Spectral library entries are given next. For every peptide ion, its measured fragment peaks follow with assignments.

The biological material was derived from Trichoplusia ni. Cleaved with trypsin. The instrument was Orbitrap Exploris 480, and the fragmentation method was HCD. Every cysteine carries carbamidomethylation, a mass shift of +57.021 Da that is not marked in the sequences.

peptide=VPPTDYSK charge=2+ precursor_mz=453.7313
126.056   0.08
127.051   0.06
129.067   0.19
129.103   0.14 (y(1)-H2O)
130.087   0.07 (y(1)-NH3)
133.044   0.05
136.077   0.37 (Y immonium)
145.062   0.12
147.114   0.12 (y(1))
156.078   0.03
158.093   0.03
166.063   0.03
167.094   0.03
169.135   0.38 (a(2))
173.057   0.07
175.120   0.20
178.063   0.05
195.089   0.08
197.130   0.18 (b(2))
198.089   0.03
199.109   0.03 (int. PT)
216.100   0.05
225.100   0.04
234.147   0.05 (y(2))
248.162   0.05
251.104   0.03 (int. YS)
255.135   0.06
264.140   0.19
303.180   0.04
314.136   0.14 (int. PTD)
349.211   0.06
355.673   0.17 (y(6)++)
366.134   0.03 (int. DYS)
373.186   0.03
390.212   0.42
395.197   0.03 (y(7)-H2O++)
397.211   0.12 (y(3))
404.200   0.80 (y(7)++)
411.191   0.07 (int. PPTD)
416.660   0.03
449.207   0.07
477.202   0.08 (int. PTDY)
510.251   0.05
512.238   0.09 (y(4))
527.272   0.36
564.233   0.07 (int. PTDYS)
574.253   0.04 (int. PPTDY)
604.220   0.03
613.286   0.12 (y(5))
620.367   0.06
623.274   0.03
631.816   0.03
640.357   0.11
661.289   0.06 (int. PPTDYS)
679.302   0.06
692.331   0.05 (y(6)-H2O)
709.379   0.03
710.341   1.00 (y(6))
727.390   0.16
735.396   0.03
798.365   0.07
807.392   0.16 (y(7))
849.320   0.03
937.357   0.03
Confidence: 0.99

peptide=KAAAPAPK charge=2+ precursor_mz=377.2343
129.103   0.92 (y(1)-H2O)
129.109   0.06
130.087   0.09 (y(1)-NH3)
141.104   0.05 (int. AP-CO)
143.082   0.04 (int. AA)
147.114   0.16 (y(1))
155.119   0.12
169.090   0.04
169.099   0.12 (int. AP)
182.130   0.04 (b(2)-H2O)
183.114   0.11 (b(2)-NH3)
195.930   0.04
206.151   0.03
214.120   0.04 (int. AAA)
226.156   0.27 (y(2)-H2O)
240.135   0.05 (int. AAP)
244.167   1.00 (y(2))
254.152   0.04 (b(3)-NH3)
287.517   0.05
297.194   0.08 (y(3)-H2O)
311.175   0.14 (int. AAAP)
315.206   0.08 (y(3))
325.190   0.11 (b(4)-NH3)
342.216   0.17 (b(4))
368.233   0.11 (parent-H2O++)
368.723   0.23 (parent-NH3++)
382.211   0.08
412.257   0.40 (y(4))
439.266   0.05 (b(5))
444.632   0.04
458.817   0.04
482.313   0.06 (a(6))
483.294   0.20 (y(5))
493.279   0.09 (b(6)-NH3)
510.306   0.31 (b(6))
554.331   0.45 (y(6))
603.466   0.04
607.357   0.04 (b(7))
625.371   0.90 (y(7))
625.432   0.06
635.356   0.05
Confidence: 0.99

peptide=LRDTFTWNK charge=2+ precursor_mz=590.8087
120.082   0.11 (F immonium)
129.103   1.00 (y(1)-H2O)
130.066   0.27
130.087   0.25 (y(1)-NH3)
136.076   0.03
147.114   0.27 (y(1))
157.098   0.03
159.093   0.77 (W immonium)
170.062   0.03
184.110   0.03
187.088   0.06
197.328   0.03
198.125   0.05
208.109   0.05
209.094   0.09
214.099   0.03
226.120   0.29
243.147   0.06 (y(2)-H2O)
244.131   0.21 (y(2)-NH3)
253.168   0.11 (b(2)-NH3)
261.157   0.45 (y(2))
270.195   0.04 (b(2))
284.105   0.06
288.135   0.03 (int. TW)
288.205   0.03
301.130   0.03 (int. WN)
303.176   0.05
313.238   0.03
368.197   0.04 (b(3)-NH3)
384.149   0.03
385.222   0.09 (b(3))
412.203   0.04
430.212   0.05 (y(3)-NH3)
445.495   0.03
446.745   0.03
447.238   0.09 (y(3))
469.241   0.03 (b(4)-NH3)
486.271   0.06 (b(4))
548.287   0.03 (y(4))
561.318   0.03
581.809   0.04 (parent-H2O++)
582.301   0.15 (parent-NH3++)
605.345   0.10 (a(5))
633.340   0.19 (b(5))
690.354   0.14
695.357   0.03 (y(5))
706.393   0.23 (a(6))
716.378   0.28 (b(6)-H2O)
734.389   0.68 (b(6))
848.448   0.08
876.442   0.08
892.473   0.55 (a(7))
902.457   0.05 (b(7)-H2O)
905.453   0.08
911.432   0.03 (y(7))
920.468   0.44 (b(7))
937.493   0.09
1006.517   0.13 (a(8))
1017.498   0.06
1034.514   0.28 (b(8))
1035.502   0.52
1051.538   0.04
1052.531   0.08
1146.255   0.03
Confidence: 0.99

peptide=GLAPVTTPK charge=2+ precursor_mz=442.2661
120.082   0.02
129.103   0.07 (y(1)-H2O)
130.087   0.03 (y(1)-NH3)
136.077   0.03
141.103   0.08 (int. AP-CO)
143.119   1.00 (a(2))
147.114   0.04 (y(1))
153.926   0.01
169.098   0.06 (int. AP)
169.135   0.22 (int. PV-CO)
169.143   0.01
171.114   0.91 (b(2))
175.121   0.02
185.093   0.02
185.130   0.01 (int. LA)
197.130   0.19 (int. PV)
224.141   0.01 (b(3)-H2O)
226.157   0.04 (y(2)-H2O)
237.126   0.01
242.152   0.09 (b(3))
244.167   0.31 (y(2))
244.182   0.02
245.995   0.02
268.167   0.03 (int. APV)
280.168   0.06 (int. PVT-H2O)
284.163   0.02
298.178   0.06 (int. PVT)
299.684   0.02
301.190   0.01
312.692   0.03 (y(6)-H2O++)
321.697   0.70 (y(6)++)
327.206   0.02 (y(3)-H2O)
337.006   0.01
337.189   0.02
345.215   0.09 (y(3))
355.199   0.03
357.216   0.03 (y(7)++)
363.206   0.03
369.217   0.01 (int. APVT)
378.500   0.01
381.215   0.12
384.229   0.03
393.217   0.02
399.226   0.11 (int. PVTT)
402.238   0.02
410.243   0.02
428.253   0.05 (y(4)-H2O)
433.264   0.01 (parent-H2O++)
434.241   0.02
446.263   0.23 (y(4))
452.254   0.06
470.266   0.02
509.311   0.01
545.332   0.24 (y(5))
580.351   0.02
598.360   0.02
606.365   0.03
624.377   0.02 (y(6)-H2O)
642.386   0.73 (y(6))
669.403   0.01
677.409   0.01
685.109   0.01
695.417   0.02 (y(7)-H2O)
713.424   0.25 (y(7))
Confidence: 0.99